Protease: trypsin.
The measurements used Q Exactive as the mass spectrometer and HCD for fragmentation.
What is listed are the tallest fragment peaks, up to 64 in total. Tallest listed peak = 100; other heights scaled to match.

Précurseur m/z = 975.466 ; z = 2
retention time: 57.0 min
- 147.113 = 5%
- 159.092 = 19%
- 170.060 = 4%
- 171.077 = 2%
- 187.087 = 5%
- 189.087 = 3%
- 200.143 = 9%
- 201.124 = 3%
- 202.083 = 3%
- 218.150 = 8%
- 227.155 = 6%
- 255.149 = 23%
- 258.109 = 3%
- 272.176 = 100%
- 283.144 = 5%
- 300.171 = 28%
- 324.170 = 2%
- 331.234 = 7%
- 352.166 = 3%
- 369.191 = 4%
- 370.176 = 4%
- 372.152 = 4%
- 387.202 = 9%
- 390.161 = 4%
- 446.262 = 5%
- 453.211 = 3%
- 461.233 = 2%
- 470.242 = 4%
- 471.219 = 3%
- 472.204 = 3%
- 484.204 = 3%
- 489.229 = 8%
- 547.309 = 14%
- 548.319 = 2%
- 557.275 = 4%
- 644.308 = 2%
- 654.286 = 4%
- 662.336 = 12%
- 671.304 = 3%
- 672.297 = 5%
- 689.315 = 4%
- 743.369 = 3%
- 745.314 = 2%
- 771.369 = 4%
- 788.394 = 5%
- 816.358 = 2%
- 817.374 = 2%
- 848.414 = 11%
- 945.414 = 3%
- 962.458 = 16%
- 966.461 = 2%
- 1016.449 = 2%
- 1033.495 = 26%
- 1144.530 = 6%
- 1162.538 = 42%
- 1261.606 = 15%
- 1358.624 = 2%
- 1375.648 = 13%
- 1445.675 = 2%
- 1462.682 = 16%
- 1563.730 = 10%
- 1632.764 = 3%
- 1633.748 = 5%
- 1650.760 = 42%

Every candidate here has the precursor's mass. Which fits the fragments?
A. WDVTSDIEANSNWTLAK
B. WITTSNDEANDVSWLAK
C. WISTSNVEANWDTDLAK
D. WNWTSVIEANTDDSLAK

Option C. Matches (b and y ions) = 4 for A, 5 for B, 18 for C and 3 for D.

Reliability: 99%
Explained peaks: 147.113 y1+ | 159.092 immonium W | 171.077 internal ST-H2O | 189.087 internal ST | 201.124 y2-NH3+ | 202.083 internal SN | 218.150 y2+ | 272.176 a2+ | 300.171 b2+ | 331.234 y3+ | 369.191 b3-H2O+ | 387.202 b3+ | 390.161 internal STSN | 446.262 y4+ | 470.242 b4-H2O+ | 547.309 y5+ | 557.275 b5-H2O+ | 662.336 y6+ | 672.297 b6-NH3+ | 771.369 b7-NH3+ | 788.394 b7+ | 817.374 y15-NH3++ | 848.414 y7+ | 962.458 y8+ | 966.461 p-H2O++ | 1033.495 y9+ | 1144.530 y10-H2O+ | 1162.538 y10+ | 1261.606 y11+ | 1358.624 y12-NH3+ | 1375.648 y12+ | 1462.682 y13+ | 1563.730 y14+ | 1632.764 y15-H2O+ | 1633.748 y15-NH3+ | 1650.760 y15+